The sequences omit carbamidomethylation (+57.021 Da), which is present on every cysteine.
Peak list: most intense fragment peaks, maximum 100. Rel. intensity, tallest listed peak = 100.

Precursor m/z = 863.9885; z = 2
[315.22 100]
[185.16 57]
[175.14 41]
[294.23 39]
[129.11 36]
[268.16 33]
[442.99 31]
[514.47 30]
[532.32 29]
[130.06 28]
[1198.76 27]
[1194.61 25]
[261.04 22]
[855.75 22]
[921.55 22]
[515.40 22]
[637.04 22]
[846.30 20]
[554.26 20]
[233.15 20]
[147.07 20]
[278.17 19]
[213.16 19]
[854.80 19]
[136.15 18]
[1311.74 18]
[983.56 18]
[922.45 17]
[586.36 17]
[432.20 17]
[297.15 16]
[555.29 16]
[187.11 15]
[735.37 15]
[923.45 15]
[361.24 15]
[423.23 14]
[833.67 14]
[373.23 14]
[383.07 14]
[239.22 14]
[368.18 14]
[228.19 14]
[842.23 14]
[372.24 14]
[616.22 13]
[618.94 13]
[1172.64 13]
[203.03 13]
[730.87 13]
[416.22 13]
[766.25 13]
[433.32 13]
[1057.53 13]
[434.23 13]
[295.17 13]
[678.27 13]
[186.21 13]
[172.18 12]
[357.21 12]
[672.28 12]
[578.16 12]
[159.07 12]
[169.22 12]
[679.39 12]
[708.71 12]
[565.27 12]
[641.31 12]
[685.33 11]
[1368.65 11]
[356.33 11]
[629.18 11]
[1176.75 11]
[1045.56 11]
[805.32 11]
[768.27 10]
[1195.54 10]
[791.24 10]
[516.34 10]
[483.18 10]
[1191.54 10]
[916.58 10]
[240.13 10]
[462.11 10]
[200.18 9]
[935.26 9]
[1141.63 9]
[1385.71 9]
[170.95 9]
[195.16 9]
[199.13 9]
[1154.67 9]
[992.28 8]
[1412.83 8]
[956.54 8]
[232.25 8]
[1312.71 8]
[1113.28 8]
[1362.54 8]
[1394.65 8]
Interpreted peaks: [(315.22, "y(3)"), (129.11, "y(1)-18"), (442.99, "b(8)^2"), (514.47, "y(11)^2"), (1198.76, "b(12)"), (147.07, "y(1)"), (1311.74, "b(13)"), (983.56, "b(9)"), (586.36, "y(6)"), (297.15, "y(3)-18"), (416.22, "y(4)"), (357.21, "b(3)"), (200.18, "y(2)-18"), (1141.63, "b(11)"), (1412.83, "b(14)"), (1312.71, "b(13) 13C"), (1394.65, "b(14)-18")]
Putative peptide: VTRDEVIAVTGGLTPAK, probability 99%
Mods: none | Chemical formula: C75H131N21O25 | Theoretical neutral mass: 1725.9625 Da | Matched intensity: 23% | Observed mass: 1725.962 Da | Order not fixed by the main ion series: V1-R3, D4-V6, I7-A8, T10-G11, P15-A16

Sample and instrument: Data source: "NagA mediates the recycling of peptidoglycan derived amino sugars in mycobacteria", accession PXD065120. Derived from Mycolicibacterium smegmatis. The digest was prepared with trypsin. Spectra were acquired on Orbitrap Fusion. Low-resolution MS/MS; allow 0.5 m/z on fragment masses.